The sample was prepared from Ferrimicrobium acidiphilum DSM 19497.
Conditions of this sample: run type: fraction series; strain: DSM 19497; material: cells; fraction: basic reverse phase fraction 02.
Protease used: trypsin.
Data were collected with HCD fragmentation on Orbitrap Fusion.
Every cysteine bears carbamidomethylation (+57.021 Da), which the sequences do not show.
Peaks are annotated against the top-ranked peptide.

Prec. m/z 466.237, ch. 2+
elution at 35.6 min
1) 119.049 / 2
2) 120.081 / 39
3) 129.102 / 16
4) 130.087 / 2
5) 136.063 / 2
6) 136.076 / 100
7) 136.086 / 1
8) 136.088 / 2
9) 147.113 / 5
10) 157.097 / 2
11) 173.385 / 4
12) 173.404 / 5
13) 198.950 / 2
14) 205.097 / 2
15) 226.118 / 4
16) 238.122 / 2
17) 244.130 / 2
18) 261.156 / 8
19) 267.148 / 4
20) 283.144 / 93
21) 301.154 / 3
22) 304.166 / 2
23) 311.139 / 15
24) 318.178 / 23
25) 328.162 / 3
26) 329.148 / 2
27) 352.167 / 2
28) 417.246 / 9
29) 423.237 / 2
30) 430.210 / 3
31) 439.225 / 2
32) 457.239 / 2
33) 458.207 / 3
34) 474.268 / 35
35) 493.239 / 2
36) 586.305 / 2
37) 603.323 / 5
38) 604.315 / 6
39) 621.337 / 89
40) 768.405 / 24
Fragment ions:
imm Y 136.08
a2 283.14
y6 621.34
imm F 120.08
y5 474.27
y7 768.41
y3 318.18
y1-18 129.10
b2 311.14
y4 417.25
y2 261.16
y6-17 604.32
y1 147.11
y3-17 301.15
b3 458.21
a3 430.21
internal-GVGN 328.16
internal-FGV 304.17
internal-GV 157.10
internal-FFG 352.17
internal-FG 205.10
y1-17 130.09
y2-17 244.13
Matches: {"YFFGVGNK": "firm"}
Modified residues: none | Chemical formula: C46H62N10O11 | Monoisotopic mass: 930.4600 Da | Matched intensity: 91% | Bonds covered: 7 of 7 | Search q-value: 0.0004 | Source protein: Periplasmic oligopeptide-binding protein (oppA, A0A0D8FXN5) | Position in protein: 98-105 | Protein's organism: Ferrimicrobium acidiphilum | Measured neutral mass: 930.459 Da